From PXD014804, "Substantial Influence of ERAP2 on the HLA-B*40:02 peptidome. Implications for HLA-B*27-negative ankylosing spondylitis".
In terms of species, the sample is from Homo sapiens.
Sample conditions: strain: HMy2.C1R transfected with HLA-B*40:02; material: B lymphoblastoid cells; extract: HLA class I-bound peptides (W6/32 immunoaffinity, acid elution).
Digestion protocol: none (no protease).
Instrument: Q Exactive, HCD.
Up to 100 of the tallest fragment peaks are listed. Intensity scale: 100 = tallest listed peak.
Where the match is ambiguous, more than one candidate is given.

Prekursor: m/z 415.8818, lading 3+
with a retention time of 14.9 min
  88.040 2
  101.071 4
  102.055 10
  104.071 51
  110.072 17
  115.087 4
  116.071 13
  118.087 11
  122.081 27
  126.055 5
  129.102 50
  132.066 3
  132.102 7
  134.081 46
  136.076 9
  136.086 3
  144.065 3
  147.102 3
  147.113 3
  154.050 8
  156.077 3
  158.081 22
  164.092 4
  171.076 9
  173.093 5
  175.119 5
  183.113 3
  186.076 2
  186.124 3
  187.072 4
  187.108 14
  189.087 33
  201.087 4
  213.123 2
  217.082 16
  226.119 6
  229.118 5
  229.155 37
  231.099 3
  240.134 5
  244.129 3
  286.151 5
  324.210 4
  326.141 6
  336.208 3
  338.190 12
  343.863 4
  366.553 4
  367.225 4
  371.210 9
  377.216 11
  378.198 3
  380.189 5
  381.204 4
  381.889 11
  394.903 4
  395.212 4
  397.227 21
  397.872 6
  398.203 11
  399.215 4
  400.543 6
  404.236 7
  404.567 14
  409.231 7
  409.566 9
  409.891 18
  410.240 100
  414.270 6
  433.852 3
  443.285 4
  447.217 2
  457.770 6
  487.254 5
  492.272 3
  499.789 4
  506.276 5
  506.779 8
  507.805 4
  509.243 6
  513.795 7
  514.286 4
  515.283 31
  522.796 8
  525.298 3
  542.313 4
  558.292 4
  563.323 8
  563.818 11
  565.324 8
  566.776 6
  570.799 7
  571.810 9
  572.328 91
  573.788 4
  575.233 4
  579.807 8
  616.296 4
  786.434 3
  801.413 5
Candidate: SEDKDKEGKPL
Match probability: 0.99
PTMs: none
Chemical formula: C52H88N14O21
Monoisotopic mass: 1244.6248 Da
Precursor mass error: -1.0 ppm
Source protein: Elongation factor 2 (EEF2, P13639)
Position in protein: 325-335
Protein's organism: Homo sapiens
Residues whose order the peaks leave open: K6-E7, G8-K9
Fragment matches:
88.040,Imm-D
102.055,Imm-E
132.102,y1
189.087,a2
217.082,b2
229.155,y2
336.208,y6^2
414.270,y4
457.770,y8^2
506.276,y9-H2O^2
509.243,b9^2
515.283,y9^2
525.298,y5-H2O
570.799,y10-H2O^2
575.233,b5
579.807,y10^2
786.434,y7